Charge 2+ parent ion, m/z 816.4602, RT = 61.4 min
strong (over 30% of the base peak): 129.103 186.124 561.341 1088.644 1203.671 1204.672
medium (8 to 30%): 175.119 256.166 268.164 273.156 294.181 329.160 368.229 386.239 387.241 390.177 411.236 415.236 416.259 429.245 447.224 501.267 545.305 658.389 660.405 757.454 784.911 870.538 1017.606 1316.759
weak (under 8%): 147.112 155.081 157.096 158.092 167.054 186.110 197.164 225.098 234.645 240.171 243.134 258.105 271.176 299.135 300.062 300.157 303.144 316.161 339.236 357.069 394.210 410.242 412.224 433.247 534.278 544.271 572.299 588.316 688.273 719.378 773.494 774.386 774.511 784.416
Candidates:
1. [+43.0058]-SGKLDAFLVLEQLR 0.99
Mods: carbamylation on the N-terminus | Elemental formula: C73H122N20O22 | Protein match: Myosin-11 (MYH11, P35749) | Organism: Homo sapiens | Neutral mass: 1630.906 Da | Stretches of unproven order: S1-K3, Q12-L13
Peak identities: 1204.672 (y10 13C); 1203.671 (y10); 1088.644 (y9); 658.389 (y5); 1316.759 (y11); 870.538 (y7); 1017.606 (y8); 757.454 (y6); 175.119 (y1); 416.259 (y3); 411.236 (b4-H2O); 545.305 (y4); 429.245 (b4); 447.224 (int. LDAF); 299.135 (b3-NH3); 316.161 (b3); 544.271 (b5); 158.092 (y1-NH3); 300.157 (int. LDA); 271.176 (y2-NH3)

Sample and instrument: The sample analysed here came from Homo sapiens. Proteolytic enzyme: trypsin. Precursor fragmentation: HCD.